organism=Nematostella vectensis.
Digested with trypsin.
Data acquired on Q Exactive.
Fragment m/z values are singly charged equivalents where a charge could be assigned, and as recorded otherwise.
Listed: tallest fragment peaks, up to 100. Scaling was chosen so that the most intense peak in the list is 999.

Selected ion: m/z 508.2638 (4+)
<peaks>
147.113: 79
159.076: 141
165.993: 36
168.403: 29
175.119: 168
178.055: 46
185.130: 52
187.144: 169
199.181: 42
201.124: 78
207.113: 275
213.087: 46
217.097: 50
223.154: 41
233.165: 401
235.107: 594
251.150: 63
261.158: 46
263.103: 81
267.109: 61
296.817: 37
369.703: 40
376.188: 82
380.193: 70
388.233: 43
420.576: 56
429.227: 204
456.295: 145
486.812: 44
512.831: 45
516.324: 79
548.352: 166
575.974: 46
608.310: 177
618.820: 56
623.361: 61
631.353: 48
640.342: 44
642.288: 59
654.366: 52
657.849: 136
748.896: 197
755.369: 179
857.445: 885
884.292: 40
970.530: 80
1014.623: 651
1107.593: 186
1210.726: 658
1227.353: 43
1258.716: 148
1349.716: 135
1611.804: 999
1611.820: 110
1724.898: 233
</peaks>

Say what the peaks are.
y1 +R (175.12), y3 +NV (388.23), y4 +K (516.32), y5 +D (631.35), y7 +PE (857.45), y7^2+ (429.23), y8 +L (970.53), y9 +H (1107.59), y10^2+ +E (618.82), y11 +I (1349.72), y12^2+ +F (748.90), y13 +D (1611.82), y14 +I (1724.90), b2 +AS (159.08), internal-FID (376.19), internal-IEH (380.19)

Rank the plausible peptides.
  ASFIDFIEHLPEDKNVR [0.99]

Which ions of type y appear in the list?
y1, y3, y4, y5, y7, y8, y9, y10, y11, y12, y13 and y14.